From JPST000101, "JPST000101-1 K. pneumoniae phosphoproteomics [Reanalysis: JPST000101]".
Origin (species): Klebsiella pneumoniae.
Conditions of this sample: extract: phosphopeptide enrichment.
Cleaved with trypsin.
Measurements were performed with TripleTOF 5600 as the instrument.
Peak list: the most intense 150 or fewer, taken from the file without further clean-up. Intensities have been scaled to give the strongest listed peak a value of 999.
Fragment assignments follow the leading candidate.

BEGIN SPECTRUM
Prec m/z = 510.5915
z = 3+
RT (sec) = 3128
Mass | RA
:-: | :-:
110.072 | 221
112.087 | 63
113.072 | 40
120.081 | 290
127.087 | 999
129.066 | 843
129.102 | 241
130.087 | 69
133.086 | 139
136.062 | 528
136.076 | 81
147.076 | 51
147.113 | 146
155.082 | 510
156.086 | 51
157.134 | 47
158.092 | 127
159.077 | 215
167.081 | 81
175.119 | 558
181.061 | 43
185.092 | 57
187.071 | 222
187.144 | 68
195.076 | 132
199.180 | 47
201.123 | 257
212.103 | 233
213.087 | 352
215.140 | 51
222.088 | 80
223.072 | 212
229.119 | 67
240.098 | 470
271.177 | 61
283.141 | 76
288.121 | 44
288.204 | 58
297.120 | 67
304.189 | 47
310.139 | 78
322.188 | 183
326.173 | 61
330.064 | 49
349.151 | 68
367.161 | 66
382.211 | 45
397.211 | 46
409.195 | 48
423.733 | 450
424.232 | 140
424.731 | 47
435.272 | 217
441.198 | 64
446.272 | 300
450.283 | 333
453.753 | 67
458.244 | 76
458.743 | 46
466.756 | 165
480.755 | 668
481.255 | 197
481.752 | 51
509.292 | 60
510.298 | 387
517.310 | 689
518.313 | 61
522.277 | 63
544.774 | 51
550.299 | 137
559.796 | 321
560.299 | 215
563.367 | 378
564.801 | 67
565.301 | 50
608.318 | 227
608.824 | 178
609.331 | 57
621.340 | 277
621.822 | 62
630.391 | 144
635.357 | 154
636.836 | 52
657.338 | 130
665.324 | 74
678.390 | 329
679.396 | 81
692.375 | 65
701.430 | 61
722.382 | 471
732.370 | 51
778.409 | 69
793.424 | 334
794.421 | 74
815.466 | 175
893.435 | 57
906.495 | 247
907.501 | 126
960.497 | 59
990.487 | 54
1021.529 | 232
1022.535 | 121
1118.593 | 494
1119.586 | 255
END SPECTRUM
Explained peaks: 147.113 is y1 +K, 450.283 is y3 +FR, 563.367 is y4 +I, 678.390 is y5 +D, 793.424 is y6 +D, 397.211 is y6²⁺, 906.495 is y7 +L, 453.753 is y7²⁺, 1021.529 is y8 +D, 1118.593 is y9 +P, 559.796 is y9²⁺, 608.318 is y10²⁺ +P, 636.836 is y11²⁺ +G, 129.102 is y1-H2O, 130.087 is y1-NH3, 240.098 is b2-H2O, 297.120 is b3-H2O, 283.141 is internal QGP, 310.139 is internal PPD, 326.173 is internal PDL, 367.161 is internal GPPD, 441.198 is internal PDLD, 112.087 is imm. R-NH3, 120.081 is imm. F, 560.299 is y9²⁺ iso1, 608.824 is y10²⁺ iso1, 609.331 is y10²⁺ iso2, 679.396 is y5 iso1, 794.421 is y6 iso1, 907.501 is y7 iso1, 1022.535 is y8 iso1
Proposed sequence: EQGPPDLDDIFRK
Reliability: 0.99
Calculated mass: 1528.7522 Da
Mass error: +0.3 ppm
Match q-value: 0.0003
Order not shown by the fragments: E1-Q2, F11-R12